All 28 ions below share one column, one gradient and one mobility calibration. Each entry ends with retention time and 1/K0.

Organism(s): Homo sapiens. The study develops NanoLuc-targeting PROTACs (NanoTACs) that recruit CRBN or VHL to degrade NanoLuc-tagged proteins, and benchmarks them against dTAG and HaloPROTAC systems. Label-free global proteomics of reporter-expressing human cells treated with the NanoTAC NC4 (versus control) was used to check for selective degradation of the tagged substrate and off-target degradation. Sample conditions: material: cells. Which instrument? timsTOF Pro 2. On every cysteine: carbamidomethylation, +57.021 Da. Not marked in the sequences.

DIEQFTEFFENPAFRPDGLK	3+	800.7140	109.3	0.928
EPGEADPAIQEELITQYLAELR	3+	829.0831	111.5	1.002
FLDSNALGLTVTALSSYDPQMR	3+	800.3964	109.8	0.924
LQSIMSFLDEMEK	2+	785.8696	108.7	1.001
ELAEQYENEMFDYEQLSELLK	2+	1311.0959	111.5	1.281
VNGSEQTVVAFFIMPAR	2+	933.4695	104.1	1.101
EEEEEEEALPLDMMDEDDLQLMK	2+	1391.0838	108.1	1.323
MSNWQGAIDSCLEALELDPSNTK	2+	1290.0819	107.6	1.294
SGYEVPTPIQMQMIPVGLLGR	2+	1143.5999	110.2	1.220
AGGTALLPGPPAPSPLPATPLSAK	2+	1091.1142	94.5	1.205
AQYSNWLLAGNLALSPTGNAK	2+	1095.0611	100.5	1.195
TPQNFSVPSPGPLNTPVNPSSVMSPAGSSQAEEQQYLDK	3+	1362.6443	98.1	1.151
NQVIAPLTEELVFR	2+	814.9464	99.1	1.044
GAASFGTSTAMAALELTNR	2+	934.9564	94.8	1.120
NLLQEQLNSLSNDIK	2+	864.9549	98.1	1.075
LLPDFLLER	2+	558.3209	96.8	0.868
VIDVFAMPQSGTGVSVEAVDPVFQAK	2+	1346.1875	107.4	1.328
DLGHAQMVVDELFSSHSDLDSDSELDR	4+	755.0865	101.4	0.940
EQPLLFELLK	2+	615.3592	105.8	0.915
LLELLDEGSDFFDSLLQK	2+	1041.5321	117.9	1.167
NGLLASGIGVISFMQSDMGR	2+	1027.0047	110.3	1.166
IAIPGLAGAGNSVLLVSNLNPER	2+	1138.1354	106.4	1.233
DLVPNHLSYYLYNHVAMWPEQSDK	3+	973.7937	100.6	1.013
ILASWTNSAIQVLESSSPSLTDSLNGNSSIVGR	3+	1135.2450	111.6	1.125
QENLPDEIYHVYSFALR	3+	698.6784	103.8	0.922
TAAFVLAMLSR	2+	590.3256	98.3	0.889
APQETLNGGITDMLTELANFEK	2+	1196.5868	114.6	1.255
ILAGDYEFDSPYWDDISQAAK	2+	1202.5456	103.1	1.248